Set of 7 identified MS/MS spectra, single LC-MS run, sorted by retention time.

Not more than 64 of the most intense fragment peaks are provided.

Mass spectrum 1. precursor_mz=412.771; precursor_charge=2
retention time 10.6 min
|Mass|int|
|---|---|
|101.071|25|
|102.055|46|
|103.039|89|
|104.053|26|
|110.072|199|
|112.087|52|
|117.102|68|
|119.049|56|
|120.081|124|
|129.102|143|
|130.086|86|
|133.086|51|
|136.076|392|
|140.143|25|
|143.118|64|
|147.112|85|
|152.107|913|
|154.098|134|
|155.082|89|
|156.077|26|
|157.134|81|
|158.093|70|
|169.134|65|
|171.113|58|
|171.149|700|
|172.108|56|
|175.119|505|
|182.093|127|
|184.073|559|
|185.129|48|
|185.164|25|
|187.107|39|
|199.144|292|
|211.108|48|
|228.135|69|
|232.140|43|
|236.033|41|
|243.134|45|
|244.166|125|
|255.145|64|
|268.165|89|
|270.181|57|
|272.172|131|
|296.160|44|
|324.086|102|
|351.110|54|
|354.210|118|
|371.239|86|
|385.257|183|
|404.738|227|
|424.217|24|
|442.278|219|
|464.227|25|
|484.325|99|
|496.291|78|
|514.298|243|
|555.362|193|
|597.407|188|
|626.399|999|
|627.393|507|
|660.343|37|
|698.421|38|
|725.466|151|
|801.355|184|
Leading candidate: VVALAK[Crotonyl]R
Match probability: 0.99
Modifications: crotonylation on K6 | Taxon: Escherichia coli | Measured neutral mass: 823.527 Da
Assigned peaks: y(5) 626.399 | a(2) 171.149 | y(1) 175.119 | b(2) 199.144 | y(3) 442.278 | y(4) 555.362 | y(6) 725.466 | y(2)-NH3 354.210 | y(2) 371.239 | y(1)-NH3 158.093 | b(3) 270.181 | immonium R-NH3 112.087

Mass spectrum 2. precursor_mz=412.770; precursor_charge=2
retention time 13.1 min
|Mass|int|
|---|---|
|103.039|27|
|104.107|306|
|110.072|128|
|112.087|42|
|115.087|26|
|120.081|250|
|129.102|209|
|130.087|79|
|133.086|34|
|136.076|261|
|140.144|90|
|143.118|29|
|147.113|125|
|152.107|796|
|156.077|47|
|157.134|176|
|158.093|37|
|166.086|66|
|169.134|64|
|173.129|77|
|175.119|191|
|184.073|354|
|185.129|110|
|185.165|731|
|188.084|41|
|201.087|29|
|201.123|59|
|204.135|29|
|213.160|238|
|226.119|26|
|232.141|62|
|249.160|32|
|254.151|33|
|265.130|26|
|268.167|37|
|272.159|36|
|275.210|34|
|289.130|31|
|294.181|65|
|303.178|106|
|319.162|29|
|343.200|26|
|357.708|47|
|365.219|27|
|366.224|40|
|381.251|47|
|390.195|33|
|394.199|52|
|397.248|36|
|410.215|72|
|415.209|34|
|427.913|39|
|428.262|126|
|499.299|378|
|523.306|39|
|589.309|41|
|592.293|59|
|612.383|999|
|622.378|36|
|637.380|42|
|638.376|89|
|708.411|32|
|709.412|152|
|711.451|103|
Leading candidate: LVLAK[Crotonyl]GR
Match probability: 0.99
Modifications: crotonylation on K5 | Taxon: Escherichia coli | Measured neutral mass: 823.525 Da
Assigned peaks: y(5) 612.383 | a(2) 185.165 | y(4) 499.299 | b(2) 213.160 | y(1) 175.119 | y(3) 428.262 | y(6) 711.451 | y(2) 232.141 | int. LAK[Crotonyl] 381.251 | immonium R-NH3 112.087 | y(1)-NH3 158.093

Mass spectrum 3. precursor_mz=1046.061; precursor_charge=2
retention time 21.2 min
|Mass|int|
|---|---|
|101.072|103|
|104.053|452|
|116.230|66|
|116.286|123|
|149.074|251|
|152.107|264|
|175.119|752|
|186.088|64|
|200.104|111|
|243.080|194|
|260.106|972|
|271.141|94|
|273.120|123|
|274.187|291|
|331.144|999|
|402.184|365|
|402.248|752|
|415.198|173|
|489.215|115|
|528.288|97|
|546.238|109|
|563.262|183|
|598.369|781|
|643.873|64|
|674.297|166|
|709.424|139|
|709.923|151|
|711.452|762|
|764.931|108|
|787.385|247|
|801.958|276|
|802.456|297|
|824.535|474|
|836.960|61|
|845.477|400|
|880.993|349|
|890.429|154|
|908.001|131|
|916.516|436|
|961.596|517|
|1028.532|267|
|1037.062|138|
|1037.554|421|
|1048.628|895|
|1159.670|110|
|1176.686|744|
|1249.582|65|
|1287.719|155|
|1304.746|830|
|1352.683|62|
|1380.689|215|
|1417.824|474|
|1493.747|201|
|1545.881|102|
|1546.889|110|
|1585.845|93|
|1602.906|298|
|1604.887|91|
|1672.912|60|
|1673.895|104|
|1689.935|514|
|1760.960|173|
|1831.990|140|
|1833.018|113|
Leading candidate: MQAASGQLQQSHLLK[Crotonyl]QVR
Match probability: 0.99
Modifications: crotonylation on K15 | Taxon: Escherichia coli | Measured neutral mass: 2090.107 Da
Assigned peaks: b(3) 331.144 | b(2) 260.106 | y(8) 1048.628 | y(10) 1304.746 | y(4) 598.369 | y(5) 711.452 | y(1) 175.119 | y(3) 402.248 | y(9) 1176.686 | y(7) 961.596 | y(14) 1689.935 | y(6) 824.535 | y(11) 1417.824 | immonium M 104.053 | y(16)²⁺ 916.516 | parent-NH3²⁺ 1037.554 | y(14)²⁺ 845.477 | b(4) 402.184 | y(15)²⁺ 880.993 | y(13) 1602.906 | y(13)²⁺ 13C 802.456 | y(2) 274.187 | y(13)²⁺ 801.958 | b(8) 787.385 | b(13) 1380.689 | b(14) 1493.747 | b(2)-NH3 243.080 | y(15) 1760.960 | b(7) 674.297 | y(10)-NH3 1287.719 | y(11)²⁺ 13C 709.923 | y(16) 1831.990 | y(11)²⁺ 709.424 | parent-H2O²⁺ 1037.062 | y(16)-NH3²⁺ 908.001 | int. SGQ 273.120 | b(5) 489.215 | int. QA 200.104 | y(12) 13C 1546.889 | y(9)-NH3 1159.670 | b(6) 546.238 | y(12)-NH3²⁺ 764.931 | immonium Q 101.072 | y(12) 1545.881 | int. QAA 271.141 | b(12)-H2O 1249.582 | y(10)-H2O²⁺ 643.873 | int. GQ 186.088 | a(13) 1352.683 | y(14)-NH3²⁺ 836.960 | y(14)-NH3 1672.912

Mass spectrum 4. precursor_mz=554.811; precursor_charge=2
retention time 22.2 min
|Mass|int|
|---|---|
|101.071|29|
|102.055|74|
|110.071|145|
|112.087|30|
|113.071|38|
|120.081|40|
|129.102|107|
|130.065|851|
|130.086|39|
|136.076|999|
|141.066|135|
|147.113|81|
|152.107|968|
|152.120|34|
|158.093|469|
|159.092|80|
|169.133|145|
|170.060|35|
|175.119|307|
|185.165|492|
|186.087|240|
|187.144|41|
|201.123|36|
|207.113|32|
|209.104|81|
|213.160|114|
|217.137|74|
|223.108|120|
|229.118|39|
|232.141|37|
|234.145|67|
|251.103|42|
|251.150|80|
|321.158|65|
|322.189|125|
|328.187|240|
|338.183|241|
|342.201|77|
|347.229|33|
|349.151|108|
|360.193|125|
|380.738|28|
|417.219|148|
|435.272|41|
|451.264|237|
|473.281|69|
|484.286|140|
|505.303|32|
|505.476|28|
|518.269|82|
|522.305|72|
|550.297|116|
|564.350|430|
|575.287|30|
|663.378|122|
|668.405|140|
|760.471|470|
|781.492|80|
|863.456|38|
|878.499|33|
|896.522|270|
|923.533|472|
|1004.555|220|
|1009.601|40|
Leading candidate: NAYK[Crotonyl]LIYR
Match probability: 0.99
Modifications: crotonylation on K4 | Taxon: Escherichia coli | Measured neutral mass: 1107.607 Da
Assigned peaks: immonium Y 136.076 | y(6) 923.533 | y(5) 760.471 | a(2) 158.093 | y(4) 564.350 | y(1) 175.119 | y(2) 338.183 | b(2) 186.087 | y(3) 451.264 | b(3) 349.151 | a(3) 321.158 | immonium R-NH3 112.087 | y(5)²⁺ 380.738
Further peaks fit a co-eluting peptide: VLDLIAHISK [z=2] - y(1) 147.113 | b(2) 213.160 | y(2) 234.145 | b(3) 328.187 | y(3) 347.229 | y(4) 484.286 | y(6) 668.405 | y(7) 781.492 | y(8) 896.522 | y(9) 1009.601

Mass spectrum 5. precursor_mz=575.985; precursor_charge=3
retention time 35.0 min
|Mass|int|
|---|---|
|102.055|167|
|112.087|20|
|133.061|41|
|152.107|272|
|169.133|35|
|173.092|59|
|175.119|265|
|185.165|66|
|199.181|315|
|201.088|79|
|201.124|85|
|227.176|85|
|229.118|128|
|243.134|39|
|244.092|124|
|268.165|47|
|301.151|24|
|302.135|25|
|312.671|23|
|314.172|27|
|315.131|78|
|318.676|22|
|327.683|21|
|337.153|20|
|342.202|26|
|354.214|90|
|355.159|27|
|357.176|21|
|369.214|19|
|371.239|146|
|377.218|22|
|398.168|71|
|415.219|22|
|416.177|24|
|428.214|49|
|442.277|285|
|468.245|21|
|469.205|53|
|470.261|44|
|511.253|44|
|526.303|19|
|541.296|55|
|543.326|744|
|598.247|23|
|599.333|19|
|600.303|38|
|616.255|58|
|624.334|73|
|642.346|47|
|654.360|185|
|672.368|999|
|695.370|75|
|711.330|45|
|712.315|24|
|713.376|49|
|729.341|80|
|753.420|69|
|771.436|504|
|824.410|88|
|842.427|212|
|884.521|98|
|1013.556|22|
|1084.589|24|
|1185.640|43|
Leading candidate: LIDQATAEIVETAK[Crotonyl]R
Match probability: 0.99
Modifications: crotonylation on K14 | Taxon: Escherichia coli | Measured neutral mass: 1724.933 Da
Assigned peaks: y(5) 672.368 | y(4) 543.326 | y(6) 771.436 | a(2) 199.181 | y(3) 442.277 | y(1) 175.119 | b(8) 842.427 | y(5)-H2O 654.360 | immonium E 102.055 | y(2) 371.239 | int. ID 229.118 | int. DQ 244.092 | y(7) 884.521 | y(2)-NH3 354.214 | b(8)-H2O 824.410 | int. ID-CO 201.124 | b(2) 227.176 | int. AE 201.088 | int. DQA 315.131 | b(7)-H2O 695.370 | b(6)-H2O 624.334 | y(6)-H2O 753.420 | int. AT 173.092 | b(5) 541.296 | b(7) 713.376 | int. IDQA 428.214 | int. AK[Crotonyl] 268.165 | b(6) 642.346 | b(4) 470.261 | y(10) 1185.640 | int. EI 243.134 | int. AEI 314.172 | b(3) 342.202 | int. TAE 302.135 | int. QAT 301.151 | y(9) 1084.589 | int. DQAT 416.177 | y(8) 1013.556 | y(6)-H2O²⁺ 377.218 | int. TAEI 415.219 | int. IDQ 357.176 | y(5)-H2O²⁺ 327.683 | immonium R-NH3 112.087 | y(4)-NH3 526.303 | int. TAK[Crotonyl] 369.214

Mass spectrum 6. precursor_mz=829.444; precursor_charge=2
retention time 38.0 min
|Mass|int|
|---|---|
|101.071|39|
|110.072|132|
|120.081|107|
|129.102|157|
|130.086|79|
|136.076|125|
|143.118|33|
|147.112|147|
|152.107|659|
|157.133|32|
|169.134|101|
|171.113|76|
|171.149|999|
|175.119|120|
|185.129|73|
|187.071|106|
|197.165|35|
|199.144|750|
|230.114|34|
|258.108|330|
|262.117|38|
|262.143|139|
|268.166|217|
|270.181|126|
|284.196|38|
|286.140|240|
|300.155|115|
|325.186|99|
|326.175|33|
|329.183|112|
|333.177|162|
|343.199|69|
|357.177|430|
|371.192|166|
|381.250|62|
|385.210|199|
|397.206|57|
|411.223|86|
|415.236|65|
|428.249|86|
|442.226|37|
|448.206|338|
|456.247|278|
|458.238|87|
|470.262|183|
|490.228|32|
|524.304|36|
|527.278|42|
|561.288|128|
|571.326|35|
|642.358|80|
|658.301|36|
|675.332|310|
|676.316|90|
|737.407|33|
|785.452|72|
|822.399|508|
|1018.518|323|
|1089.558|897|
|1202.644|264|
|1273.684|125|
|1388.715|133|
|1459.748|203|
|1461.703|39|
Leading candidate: VVADAIAK[Crotonyl]FNIDADK
Match probability: 0.99
Modifications: crotonylation on K8 | Taxon: Escherichia coli | Measured neutral mass: 1656.873 Da
Assigned peaks: a(2) 171.149 | y(9) 1089.558 | b(2) 199.144 | y(7) 822.399 | int. VADA 357.177 | y(4) 448.206 | int. ADA 258.108 | y(8) 1018.518 | y(6) 675.332 | b(5) 456.247 | y(10) 1202.644 | int. VAD 286.140 | int. AK[Crotonyl] 268.166 | y(13) 1459.748 | b(4) 385.210 | int. ADAI 371.192 | y(3) 333.177 | y(1)-H2O 129.102 | y(1) 147.112 | y(2) 262.143 | y(12) 1388.715 | y(5) 561.288 | b(3) 270.181 | y(11) 1273.684 | int. DAI 300.155 | immonium F 120.081 | int. AD 187.071 | int. K[Crotonyl]FN 458.238 | a(5) 428.249 | y(1)-NH3 130.086 | int. VA 171.113 | int. AI 185.129 | int. AK[Crotonyl]F 415.236 | int. IAK[Crotonyl] 381.250 | int. FN 262.117 | y(6)-NH3 658.301 | int. K[Crotonyl]FNI 571.326 | int. VA-CO 143.118 | int. FNID 490.228 | int. AI-CO 157.133

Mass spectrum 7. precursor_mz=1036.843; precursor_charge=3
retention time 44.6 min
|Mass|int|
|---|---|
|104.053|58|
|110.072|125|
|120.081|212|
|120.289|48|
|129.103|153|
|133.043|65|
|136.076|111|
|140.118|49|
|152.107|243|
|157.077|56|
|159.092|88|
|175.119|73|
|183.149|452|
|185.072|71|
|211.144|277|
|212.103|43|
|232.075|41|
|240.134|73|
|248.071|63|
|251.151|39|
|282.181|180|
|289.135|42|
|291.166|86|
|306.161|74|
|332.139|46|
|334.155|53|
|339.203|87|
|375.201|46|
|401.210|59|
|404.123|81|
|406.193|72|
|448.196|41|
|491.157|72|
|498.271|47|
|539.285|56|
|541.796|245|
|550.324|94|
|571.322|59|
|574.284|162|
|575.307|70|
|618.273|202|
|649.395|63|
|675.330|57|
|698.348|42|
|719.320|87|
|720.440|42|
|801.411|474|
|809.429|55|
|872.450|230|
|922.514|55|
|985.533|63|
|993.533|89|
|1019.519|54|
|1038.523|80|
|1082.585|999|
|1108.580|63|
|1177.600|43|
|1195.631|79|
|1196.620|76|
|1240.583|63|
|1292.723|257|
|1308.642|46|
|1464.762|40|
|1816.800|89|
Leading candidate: AGFSK[Crotonyl]IHLDASMSC[Carbamidomethyl]AGDPIPLAPETVAER
Match probability: 0.90
Modifications: crotonylation on K5 and carbamidomethylation on C14 | Taxon: Escherichia coli | Measured neutral mass: 3107.507 Da
Assigned peaks: y(10) 1082.585 | y(7) 801.411 | int. PI-CO 183.149 | int. PI 211.144 | y(12) 1292.723 | y(10)²⁺ 541.796 | y(8) 872.450 | immonium F 120.081 | int. PLA 282.181 | immonium H 110.072 | b(17) 1816.800 | int. C[Carbamidomethyl]AGD 404.123 | y(1) 175.119 | immonium C(cam) 133.043 | b(10) 1108.580 | int. SC[Carbamidomethyl] 248.071 | y(9) 985.533 | y(7)²⁺ 401.210 | immonium M 104.053 | b(7) 809.429 | b(8) 922.514 | y(3) 375.201 | b(12)-H2O 1308.642 | b(11)-H2O 1177.600 | int. C[Carbamidomethyl]A 232.075 | y(14) 1464.762 | int. IH 251.151

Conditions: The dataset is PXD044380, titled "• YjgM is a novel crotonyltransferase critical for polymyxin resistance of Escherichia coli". The sample originates from Escherichia coli. Recorded for this sample: material: whole-cell protein; genotype: wild type; extract: crotonyl-lysine peptide enrichment. Proteolysis was carried out with trypsin. Recorded with HCD fragmentation (instrument: Q Exactive).